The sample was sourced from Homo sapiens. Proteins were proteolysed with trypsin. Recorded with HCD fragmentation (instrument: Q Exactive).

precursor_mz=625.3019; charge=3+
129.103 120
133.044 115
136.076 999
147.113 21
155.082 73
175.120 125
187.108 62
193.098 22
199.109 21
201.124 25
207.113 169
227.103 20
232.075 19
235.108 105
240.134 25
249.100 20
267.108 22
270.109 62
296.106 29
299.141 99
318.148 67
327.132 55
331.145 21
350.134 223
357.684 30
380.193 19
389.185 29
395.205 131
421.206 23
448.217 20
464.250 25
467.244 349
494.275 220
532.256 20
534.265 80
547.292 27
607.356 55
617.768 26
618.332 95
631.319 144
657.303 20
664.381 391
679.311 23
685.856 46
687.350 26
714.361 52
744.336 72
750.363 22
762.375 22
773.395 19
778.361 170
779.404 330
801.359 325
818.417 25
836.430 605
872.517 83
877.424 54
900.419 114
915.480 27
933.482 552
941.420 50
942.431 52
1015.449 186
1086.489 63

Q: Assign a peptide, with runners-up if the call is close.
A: TKAM(ox)VAC(cam)YPGN(deam)GLGYVR [very high]

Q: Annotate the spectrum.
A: imm(Y) = 136.076; y8 = 836.430; y9 = 933.482; y6 = 664.381; y9++ = 467.244; y7 = 779.404; y4 = 494.275; b7 = 778.361; y1 = 175.120; imm(C(cam)) = 133.044; b6 = 618.332; int(PG) = 155.082; int(AM(ox)V) = 318.148; int(PGN(deam)) = 270.109; y5 = 607.356; int(PGN(deam)G) = 327.132; b8-CH4SO = 877.424; b7-CH4SO = 714.361; b8 M+1 = 942.431; b8 = 941.420; int(AM(ox)VA) = 389.185; b5 = 547.292; y7-NH3 = 762.375; a7 = 750.363; int(VAC(cam)) = 331.145; b4 = 448.217; int(AC(cam)) = 232.075

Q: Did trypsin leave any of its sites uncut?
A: Number missed: 1, directly after K2.